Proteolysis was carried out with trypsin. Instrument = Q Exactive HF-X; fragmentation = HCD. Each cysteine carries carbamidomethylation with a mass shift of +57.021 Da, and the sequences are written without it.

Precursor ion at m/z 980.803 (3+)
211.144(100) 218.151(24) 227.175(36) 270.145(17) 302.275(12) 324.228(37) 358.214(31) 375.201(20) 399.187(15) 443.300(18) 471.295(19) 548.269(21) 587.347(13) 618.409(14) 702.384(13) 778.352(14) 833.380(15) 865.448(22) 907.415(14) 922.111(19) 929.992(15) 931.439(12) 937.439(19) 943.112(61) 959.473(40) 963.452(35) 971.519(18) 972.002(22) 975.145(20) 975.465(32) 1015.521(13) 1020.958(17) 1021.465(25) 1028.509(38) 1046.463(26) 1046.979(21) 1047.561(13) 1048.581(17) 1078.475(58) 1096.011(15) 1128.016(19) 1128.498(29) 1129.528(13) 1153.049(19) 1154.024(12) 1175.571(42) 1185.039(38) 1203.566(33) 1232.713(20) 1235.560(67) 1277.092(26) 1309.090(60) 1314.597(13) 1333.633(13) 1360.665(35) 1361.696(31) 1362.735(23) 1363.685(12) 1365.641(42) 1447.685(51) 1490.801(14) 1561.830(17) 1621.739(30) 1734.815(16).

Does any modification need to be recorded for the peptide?
Yes. Reportable: oxidation on M11.

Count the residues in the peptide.
Residues: 26.

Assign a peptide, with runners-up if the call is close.
LPLFTNVDDLM(ox)TSWDRLETEGGSEAK (confidence 99%)

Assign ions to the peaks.
211.144 is b2 | 218.151 is y2 | 324.228 is b3 | 358.214 is internal PLF | 443.300 is a4 | 471.295 is b4 | 548.269 is y6 | 778.352 is y8 | 833.380 is y15 2+ | 907.415 is y9 | 943.112 is y25 3+ | 959.473 is parent-CH4SO 3+ | 963.452 is y17 2+ | 975.145 is parent-NH3 3+ | 1015.521 is b9 | 1020.958 is y18 2+ | 1021.465 is y18 2+ M+1 | 1078.475 is y19 2+ | 1096.011 is y20-CH4SO 2+ | 1128.016 is y20 2+ | 1185.039 is y21 2+ | 1203.566 is y22-CH4SO 2+ | 1235.560 is y22 2+ | 1277.092 is y23-CH4SO 2+ | 1309.090 is y23 2+ | 1333.633 is y24-CH4SO 2+ | 1365.641 is y24 2+